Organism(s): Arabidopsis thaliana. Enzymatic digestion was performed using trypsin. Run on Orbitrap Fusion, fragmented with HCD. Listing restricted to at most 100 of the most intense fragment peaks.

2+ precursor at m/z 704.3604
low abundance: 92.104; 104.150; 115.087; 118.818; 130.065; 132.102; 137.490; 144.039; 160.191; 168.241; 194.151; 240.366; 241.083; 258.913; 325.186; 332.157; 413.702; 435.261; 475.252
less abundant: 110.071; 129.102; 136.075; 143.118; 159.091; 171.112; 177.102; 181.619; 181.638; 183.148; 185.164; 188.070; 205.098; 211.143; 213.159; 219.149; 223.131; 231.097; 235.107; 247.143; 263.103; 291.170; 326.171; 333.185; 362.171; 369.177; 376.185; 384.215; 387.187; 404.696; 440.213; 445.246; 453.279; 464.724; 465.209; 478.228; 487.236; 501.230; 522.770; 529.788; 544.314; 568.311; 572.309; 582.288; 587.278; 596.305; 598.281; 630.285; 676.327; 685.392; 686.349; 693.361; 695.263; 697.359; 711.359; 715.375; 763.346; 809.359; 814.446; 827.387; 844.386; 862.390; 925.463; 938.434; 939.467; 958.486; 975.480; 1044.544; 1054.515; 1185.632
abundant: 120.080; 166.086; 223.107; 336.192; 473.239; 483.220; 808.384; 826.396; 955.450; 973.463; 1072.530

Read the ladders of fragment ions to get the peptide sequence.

The 2+ precursor at m/z 704.3604 corresponds to a neutral mass of 1406.706 Da.

y fragments, read from the C-terminus, starting with one water and one proton (19.018):
y1 166.086: +147.068 = F
y2 223.107: +57.021 = G
y3 336.192: +113.085 = L/I
y4 435.261: +99.069 = V
y6 697.359: +262.098 = a gap, perhaps D + F, or M + M
Remaining mass between the last y ion and MH+: 710.35 = a gap of unknown composition

b series, N-terminal end first, starting from the mass of a proton (1.007):
b? 387.187: +386.180 = a gap of unknown composition
b? 501.230: +114.043 = N
b? 598.281: +97.051 = P
b? 711.359: +113.078 = L/I
b? 826.396: +115.037 = D
b? 973.463: +147.067 = F
b? 1072.530: +99.067 = V
What is left from the last b ion to MH+ less water: 317.17 = a gap of unknown composition

Sequence with mass gaps: [386.180 Da]NPLDFVLGF. Mass does not tell L from I, so L stands for either.

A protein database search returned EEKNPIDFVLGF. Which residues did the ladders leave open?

The gap of 386.180 is EEK, calculated 386.180.
The peptide's calculated mass is 1406.708 Da.

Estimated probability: 0.99
Assignments: 120.080 = imm F, 143.118 = int. LG-CO, 166.086 = y1, 171.112 = int. LG, 183.148 = int. PI-CO, 185.164 = int. VL-CO, 205.098 = y2-H2O, 211.143 = int. PI, 213.159 = int. VL, 219.149 = int. FV-CO, 223.107 = y2, 231.097 = a2, 235.107 = int. DF-CO, 241.083 = b2-H2O, 247.143 = int. FV, 263.103 = int. DF, 325.186 = int. NPI, 326.171 = int. PID, 336.192 = y3, 362.171 = int. DFV, 369.177 = b3-H2O, 376.185 = int. IDF, 387.187 = b3, 404.696 = b7-H2O++, 413.702 = b7++, 435.261 = y4, 440.213 = int. NPID, 453.279 = int. KNPI, 473.239 = a4, 475.252 = int. IDFV, 478.228 = b8-H2O++, 483.220 = b4-H2O, 487.236 = b8++, 501.230 = b4, 572.309 = int. PIDFV, 598.281 = b5, 685.392 = int. PIDFVL, 693.361 = b6-H2O, 697.359 = y6, 711.359 = b6, 808.384 = b7-H2O, 809.359 = b7-NH3, 826.396 = b7, 955.450 = b8-H2O, 973.463 = b8, 1054.515 = b9-H2O, 1072.530 = b9